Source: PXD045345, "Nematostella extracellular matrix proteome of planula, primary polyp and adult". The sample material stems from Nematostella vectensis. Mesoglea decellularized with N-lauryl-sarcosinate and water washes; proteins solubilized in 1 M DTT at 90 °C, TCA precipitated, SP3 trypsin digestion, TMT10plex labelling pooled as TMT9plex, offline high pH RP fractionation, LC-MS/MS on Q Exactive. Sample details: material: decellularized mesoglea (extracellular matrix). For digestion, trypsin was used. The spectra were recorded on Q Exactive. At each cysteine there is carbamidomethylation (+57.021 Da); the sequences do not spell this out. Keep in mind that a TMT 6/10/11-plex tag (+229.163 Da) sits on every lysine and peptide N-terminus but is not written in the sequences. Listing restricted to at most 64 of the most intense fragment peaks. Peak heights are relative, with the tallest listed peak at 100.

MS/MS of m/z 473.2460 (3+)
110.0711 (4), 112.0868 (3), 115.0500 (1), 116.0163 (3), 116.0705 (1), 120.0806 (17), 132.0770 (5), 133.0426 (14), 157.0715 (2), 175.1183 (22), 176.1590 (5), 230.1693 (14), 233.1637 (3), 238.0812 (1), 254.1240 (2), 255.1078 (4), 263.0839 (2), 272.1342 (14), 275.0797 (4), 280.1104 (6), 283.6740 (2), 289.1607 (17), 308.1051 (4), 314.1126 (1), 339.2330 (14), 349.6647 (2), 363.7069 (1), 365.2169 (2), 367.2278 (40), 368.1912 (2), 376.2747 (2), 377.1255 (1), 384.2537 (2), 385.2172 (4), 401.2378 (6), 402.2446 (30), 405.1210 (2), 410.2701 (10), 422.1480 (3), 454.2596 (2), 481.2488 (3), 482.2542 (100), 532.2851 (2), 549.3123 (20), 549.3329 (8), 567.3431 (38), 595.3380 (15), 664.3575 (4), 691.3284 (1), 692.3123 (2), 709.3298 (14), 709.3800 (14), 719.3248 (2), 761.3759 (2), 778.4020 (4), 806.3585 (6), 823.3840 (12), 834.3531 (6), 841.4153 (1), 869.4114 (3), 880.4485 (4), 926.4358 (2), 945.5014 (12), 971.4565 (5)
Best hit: HDINCFINR
ID confidence: 0.99
Molecular formula: C58[13C]4H97N18[15N]O17S | Calculated mass: 1416.7135 Da | Error: +1.9 ppm | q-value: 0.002 | Neutral mass: 1416.716 Da | Order not fixed by the main ion series: none
Fragment annotation: 175.12 -> y1; 289.16 -> y2; 402.24 -> y3; 549.31 -> y4; 823.38 -> y6; 367.23 -> b1; 482.25 -> b2; 595.34 -> b3; 709.38 -> b4; 869.41 -> b5; 272.13 -> y2-NH3; 385.22 -> y3-NH3; 532.29 -> y4-NH3; 692.31 -> y5-NH3; 806.36 -> y6-NH3; 339.23 -> a1; 454.26 -> a2; 567.34 -> a3; 841.42 -> a5; 275.08 -> int NC; 280.11 -> int CF-CO; 308.11 -> int CF; 422.15 -> int NCF; 110.07 -> Imm-H; 112.09 -> Imm-R-NH3; 120.08 -> Imm-F; 133.04 -> Imm-C(cam); 230.17 -> tag ion